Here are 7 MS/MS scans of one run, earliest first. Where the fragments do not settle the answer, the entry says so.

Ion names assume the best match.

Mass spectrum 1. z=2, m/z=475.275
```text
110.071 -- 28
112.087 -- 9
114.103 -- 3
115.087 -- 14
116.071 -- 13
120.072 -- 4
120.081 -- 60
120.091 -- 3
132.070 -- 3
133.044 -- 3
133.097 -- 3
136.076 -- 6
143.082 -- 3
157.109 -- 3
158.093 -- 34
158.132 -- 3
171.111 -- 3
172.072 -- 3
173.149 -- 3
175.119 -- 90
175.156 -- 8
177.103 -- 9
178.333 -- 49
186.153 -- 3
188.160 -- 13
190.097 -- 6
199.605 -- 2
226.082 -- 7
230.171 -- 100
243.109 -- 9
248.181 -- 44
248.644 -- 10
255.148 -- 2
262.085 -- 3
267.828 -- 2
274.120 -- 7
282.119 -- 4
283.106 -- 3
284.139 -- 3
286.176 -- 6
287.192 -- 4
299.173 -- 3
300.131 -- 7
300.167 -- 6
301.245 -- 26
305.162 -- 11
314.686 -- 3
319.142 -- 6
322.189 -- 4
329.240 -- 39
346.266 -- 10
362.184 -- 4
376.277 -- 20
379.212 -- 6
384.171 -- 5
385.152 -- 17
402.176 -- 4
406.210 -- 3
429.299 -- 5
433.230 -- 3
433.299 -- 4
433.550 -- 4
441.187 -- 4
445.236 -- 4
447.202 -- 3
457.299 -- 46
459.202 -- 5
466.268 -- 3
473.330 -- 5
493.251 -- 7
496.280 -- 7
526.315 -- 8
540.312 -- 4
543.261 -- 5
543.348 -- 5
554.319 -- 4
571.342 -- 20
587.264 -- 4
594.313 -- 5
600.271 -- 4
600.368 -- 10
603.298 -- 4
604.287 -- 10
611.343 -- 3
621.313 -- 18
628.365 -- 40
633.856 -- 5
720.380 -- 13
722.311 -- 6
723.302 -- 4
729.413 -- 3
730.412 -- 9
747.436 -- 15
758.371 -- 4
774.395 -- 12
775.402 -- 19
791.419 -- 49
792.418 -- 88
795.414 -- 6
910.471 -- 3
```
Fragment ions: no assignments
Leading candidate: no confident match
Precursor neutral mass: 948.535 Da

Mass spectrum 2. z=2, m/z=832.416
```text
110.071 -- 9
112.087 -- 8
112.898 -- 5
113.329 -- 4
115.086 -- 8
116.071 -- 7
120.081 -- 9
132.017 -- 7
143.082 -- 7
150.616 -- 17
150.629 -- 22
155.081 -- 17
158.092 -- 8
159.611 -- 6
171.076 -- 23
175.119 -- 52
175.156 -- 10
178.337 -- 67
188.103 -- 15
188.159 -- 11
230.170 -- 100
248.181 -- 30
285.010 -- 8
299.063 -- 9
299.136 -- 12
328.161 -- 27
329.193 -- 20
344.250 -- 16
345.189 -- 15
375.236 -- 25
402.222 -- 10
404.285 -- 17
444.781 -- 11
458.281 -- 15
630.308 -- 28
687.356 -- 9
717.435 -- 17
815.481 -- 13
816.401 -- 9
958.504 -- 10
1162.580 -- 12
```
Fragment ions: no assignments
Leading candidate: not identified
Precursor neutral mass: 1662.817 Da

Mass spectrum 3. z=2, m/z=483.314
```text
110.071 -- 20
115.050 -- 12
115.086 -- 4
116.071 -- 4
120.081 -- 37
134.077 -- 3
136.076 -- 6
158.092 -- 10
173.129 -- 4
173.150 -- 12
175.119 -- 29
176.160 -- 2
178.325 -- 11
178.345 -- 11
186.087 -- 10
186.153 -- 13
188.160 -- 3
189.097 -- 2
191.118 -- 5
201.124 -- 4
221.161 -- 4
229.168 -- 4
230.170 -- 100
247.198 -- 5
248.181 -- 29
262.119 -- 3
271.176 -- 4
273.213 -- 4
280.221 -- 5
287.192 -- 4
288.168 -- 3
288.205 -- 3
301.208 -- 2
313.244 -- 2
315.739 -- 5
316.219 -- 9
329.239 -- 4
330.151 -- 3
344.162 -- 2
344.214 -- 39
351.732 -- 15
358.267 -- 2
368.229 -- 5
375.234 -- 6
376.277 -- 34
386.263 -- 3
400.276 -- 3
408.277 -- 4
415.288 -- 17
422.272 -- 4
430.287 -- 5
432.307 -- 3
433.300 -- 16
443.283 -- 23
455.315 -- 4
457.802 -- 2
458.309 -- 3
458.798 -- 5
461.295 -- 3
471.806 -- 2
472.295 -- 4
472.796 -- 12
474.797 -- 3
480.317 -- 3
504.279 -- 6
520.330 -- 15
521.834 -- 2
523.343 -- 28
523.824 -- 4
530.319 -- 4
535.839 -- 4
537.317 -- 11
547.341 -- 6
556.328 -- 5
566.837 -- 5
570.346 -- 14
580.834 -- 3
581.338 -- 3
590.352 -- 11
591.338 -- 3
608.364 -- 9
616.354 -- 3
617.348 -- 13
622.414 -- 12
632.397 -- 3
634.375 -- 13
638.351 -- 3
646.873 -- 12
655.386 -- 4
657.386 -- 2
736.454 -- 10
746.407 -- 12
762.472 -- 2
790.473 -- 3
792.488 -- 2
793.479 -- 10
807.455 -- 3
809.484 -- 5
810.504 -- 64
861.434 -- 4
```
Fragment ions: no assignments
Leading candidate: unknown
Precursor neutral mass: 964.613 Da

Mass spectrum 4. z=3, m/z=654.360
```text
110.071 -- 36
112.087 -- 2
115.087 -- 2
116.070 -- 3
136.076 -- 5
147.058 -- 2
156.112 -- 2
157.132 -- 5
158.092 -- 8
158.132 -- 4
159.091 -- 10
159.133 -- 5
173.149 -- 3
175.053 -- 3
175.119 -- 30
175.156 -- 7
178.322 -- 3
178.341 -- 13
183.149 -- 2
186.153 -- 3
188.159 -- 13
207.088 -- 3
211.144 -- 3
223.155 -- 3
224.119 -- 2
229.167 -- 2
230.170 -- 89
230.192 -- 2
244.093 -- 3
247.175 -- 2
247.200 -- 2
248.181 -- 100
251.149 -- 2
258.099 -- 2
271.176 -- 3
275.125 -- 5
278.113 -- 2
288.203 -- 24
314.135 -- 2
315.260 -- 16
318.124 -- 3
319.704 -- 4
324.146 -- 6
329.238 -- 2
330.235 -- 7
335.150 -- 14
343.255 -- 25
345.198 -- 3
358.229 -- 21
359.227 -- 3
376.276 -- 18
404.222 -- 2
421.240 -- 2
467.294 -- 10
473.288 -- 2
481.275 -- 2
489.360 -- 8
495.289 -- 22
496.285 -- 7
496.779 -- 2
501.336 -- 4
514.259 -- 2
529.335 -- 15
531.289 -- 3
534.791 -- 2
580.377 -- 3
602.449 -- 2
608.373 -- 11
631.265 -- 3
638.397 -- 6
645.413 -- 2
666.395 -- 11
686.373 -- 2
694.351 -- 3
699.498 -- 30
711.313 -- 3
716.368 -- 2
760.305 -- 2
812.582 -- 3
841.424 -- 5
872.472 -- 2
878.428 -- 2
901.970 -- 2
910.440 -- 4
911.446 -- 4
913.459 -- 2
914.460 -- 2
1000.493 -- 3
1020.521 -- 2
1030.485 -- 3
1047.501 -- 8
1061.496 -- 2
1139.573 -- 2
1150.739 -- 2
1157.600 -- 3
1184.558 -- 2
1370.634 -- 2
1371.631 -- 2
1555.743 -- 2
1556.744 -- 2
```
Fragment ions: no assignments
Leading candidate: unknown
Precursor neutral mass: 1960.058 Da

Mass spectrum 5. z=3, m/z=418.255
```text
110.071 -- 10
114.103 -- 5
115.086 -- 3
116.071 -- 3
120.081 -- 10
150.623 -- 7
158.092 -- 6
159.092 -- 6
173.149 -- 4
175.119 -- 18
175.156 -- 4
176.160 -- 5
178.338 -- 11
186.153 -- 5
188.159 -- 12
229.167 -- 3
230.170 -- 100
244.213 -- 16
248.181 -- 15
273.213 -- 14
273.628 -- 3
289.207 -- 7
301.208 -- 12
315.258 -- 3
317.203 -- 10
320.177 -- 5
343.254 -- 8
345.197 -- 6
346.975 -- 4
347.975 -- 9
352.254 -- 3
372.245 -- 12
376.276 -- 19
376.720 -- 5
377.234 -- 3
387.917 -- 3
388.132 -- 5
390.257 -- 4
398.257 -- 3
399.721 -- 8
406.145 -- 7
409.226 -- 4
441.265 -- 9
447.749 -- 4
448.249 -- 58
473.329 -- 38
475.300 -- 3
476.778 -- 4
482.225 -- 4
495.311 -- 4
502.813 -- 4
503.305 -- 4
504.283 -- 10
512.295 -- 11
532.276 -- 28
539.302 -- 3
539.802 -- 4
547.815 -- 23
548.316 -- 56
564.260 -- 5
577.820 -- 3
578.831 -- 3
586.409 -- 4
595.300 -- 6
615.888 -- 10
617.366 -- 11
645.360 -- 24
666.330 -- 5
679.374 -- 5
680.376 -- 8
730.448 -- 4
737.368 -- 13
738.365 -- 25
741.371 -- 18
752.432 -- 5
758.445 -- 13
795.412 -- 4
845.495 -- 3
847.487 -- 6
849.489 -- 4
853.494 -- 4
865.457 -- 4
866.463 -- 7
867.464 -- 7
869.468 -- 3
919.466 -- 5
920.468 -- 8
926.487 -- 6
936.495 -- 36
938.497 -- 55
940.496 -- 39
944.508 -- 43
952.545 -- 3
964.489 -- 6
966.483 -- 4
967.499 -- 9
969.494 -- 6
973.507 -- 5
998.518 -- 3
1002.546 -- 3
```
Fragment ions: no assignments
Leading candidate: no confident match
Precursor neutral mass: 1251.743 Da

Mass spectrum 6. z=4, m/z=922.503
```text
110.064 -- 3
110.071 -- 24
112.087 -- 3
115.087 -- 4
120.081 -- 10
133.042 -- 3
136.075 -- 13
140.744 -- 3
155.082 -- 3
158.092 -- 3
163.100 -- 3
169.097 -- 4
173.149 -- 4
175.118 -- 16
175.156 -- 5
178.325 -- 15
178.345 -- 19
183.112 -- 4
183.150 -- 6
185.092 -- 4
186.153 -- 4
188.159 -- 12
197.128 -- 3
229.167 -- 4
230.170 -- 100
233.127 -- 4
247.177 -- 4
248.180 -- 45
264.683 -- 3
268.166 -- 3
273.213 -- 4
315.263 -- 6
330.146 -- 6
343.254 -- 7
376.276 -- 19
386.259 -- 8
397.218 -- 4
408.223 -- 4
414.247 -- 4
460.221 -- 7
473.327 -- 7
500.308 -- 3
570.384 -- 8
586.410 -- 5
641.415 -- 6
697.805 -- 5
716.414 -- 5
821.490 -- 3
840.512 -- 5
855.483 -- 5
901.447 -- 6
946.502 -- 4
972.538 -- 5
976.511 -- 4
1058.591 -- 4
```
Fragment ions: no assignments
Leading candidate: no peptide assigned
Precursor neutral mass: 3685.983 Da

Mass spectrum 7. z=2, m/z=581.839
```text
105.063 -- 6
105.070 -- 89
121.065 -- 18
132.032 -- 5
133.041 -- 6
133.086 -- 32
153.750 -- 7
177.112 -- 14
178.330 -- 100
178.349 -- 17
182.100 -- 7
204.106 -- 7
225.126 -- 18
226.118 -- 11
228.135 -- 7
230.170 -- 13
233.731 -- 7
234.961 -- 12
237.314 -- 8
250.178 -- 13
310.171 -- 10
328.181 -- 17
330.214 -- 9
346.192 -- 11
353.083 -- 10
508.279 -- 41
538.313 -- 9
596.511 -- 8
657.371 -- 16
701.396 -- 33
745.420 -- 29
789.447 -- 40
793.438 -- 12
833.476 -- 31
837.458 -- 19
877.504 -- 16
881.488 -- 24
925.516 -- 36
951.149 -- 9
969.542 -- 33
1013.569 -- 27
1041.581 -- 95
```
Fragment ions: no assignments
Leading candidate: no reliable match
Precursor neutral mass: 1161.663 Da

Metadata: Species sampled: Homo sapiens. Experimental condition: material: lower extremity artery. Digestion of the proteins employed trypsin. The instrument was TripleTOF 5600, and the fragmentation method was HCD.